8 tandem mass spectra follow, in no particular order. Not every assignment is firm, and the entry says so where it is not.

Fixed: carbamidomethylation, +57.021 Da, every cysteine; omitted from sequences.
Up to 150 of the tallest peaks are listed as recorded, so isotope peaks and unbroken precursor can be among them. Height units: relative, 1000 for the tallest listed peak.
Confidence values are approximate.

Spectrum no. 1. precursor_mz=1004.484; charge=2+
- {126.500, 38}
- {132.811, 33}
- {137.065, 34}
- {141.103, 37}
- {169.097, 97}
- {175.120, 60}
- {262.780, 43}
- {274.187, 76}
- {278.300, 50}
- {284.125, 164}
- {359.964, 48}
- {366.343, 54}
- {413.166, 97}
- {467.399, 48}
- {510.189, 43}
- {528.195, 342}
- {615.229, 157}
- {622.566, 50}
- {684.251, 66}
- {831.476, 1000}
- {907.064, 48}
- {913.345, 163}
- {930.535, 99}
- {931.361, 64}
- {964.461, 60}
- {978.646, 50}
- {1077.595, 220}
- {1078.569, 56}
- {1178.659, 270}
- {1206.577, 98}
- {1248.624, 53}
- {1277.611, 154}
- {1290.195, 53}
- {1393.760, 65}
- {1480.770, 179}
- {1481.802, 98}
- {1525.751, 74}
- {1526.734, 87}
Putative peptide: unknown

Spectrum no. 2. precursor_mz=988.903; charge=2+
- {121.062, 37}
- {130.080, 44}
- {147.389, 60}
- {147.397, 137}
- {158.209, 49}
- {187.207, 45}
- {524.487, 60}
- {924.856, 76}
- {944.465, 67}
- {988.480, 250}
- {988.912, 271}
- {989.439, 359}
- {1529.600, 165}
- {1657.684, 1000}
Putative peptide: no reliable match

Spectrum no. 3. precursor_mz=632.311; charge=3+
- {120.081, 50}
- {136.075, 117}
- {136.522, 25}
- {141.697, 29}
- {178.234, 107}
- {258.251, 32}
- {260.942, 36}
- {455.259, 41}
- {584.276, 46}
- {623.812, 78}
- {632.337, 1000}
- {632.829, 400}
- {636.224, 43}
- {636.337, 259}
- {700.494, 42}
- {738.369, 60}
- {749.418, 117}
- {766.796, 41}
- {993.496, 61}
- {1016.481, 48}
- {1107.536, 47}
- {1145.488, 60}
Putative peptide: unidentified

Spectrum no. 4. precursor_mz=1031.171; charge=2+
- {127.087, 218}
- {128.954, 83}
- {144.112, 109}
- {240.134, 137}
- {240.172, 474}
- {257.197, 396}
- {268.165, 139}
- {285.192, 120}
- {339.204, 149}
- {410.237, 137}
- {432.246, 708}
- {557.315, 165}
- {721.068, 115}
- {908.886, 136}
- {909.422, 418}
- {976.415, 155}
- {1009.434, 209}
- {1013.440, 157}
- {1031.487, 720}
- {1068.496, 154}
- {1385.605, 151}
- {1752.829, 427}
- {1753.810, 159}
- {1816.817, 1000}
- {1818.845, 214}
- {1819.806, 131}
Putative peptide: unknown

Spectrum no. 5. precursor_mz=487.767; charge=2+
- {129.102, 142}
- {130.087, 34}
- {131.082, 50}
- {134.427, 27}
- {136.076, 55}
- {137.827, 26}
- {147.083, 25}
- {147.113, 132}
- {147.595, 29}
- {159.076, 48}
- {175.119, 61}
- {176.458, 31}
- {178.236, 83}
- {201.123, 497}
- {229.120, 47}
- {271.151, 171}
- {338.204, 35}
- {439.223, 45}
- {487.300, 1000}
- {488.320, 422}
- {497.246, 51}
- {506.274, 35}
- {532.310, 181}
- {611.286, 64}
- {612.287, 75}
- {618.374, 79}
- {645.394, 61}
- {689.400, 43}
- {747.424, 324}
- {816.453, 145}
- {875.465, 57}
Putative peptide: not identified

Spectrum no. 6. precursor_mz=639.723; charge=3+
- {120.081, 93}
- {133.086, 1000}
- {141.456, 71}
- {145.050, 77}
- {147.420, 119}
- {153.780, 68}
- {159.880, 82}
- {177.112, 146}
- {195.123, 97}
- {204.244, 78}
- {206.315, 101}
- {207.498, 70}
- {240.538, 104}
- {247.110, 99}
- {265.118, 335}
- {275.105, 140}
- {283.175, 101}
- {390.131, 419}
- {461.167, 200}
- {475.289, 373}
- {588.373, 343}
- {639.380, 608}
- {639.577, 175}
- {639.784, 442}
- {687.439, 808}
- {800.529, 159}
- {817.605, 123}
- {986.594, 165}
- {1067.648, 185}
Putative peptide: no peptide assigned

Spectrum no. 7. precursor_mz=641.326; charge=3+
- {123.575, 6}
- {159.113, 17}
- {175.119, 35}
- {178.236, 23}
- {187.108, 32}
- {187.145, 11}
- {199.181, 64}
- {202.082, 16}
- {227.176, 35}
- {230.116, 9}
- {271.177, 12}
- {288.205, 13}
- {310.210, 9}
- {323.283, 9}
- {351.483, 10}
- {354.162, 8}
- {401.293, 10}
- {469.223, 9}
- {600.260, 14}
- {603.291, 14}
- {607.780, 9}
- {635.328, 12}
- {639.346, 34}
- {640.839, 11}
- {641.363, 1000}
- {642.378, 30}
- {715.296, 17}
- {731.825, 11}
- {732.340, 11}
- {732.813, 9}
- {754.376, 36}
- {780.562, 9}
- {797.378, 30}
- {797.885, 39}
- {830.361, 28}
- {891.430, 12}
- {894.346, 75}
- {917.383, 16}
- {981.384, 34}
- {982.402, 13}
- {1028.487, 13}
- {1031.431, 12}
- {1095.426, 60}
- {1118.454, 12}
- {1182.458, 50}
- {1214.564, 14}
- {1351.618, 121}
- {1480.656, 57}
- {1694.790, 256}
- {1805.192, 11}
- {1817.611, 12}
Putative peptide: no reliable match

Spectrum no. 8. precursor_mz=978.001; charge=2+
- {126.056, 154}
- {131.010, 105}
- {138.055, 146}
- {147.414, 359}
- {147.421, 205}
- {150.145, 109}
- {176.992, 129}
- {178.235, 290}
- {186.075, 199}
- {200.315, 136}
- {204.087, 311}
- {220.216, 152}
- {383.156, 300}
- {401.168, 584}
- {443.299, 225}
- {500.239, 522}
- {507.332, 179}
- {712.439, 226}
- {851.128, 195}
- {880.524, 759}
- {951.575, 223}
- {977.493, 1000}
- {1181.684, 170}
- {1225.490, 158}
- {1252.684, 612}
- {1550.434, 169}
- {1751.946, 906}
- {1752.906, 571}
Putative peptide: no reliable match

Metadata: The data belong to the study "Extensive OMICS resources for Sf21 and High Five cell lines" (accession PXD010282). Organisms in this study: Spodoptera frugiperda and Trichoplusia ni. Proteins were digested with trypsin. The peak lists were processed by MaxQuant, which moves fragments of known charge to their 1+ m/z.